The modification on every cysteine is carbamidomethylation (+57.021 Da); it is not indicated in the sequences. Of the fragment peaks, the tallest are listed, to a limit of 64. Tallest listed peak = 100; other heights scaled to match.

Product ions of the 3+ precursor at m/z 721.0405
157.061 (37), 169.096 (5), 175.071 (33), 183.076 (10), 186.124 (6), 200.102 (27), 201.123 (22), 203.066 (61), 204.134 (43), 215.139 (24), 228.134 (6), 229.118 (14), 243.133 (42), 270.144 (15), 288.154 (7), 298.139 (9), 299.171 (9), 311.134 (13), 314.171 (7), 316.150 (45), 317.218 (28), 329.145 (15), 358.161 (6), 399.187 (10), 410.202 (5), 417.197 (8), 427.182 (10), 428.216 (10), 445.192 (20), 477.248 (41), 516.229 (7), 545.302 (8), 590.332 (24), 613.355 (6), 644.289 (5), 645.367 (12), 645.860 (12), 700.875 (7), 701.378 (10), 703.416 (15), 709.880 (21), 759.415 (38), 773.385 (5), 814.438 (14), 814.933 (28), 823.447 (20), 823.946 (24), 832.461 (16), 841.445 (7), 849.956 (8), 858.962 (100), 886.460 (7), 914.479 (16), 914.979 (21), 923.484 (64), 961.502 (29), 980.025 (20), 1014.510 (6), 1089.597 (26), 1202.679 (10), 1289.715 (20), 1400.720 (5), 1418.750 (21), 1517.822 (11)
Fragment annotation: no ion series assigned
Peptide: none found
Precursor neutral mass: 2160.100 Da

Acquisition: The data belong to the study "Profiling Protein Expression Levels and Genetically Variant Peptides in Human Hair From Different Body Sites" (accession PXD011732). Source species: Homo sapiens. Proteolysis: trypsin. Acquisition details: instrument Q Exactive, fragmentation HCD.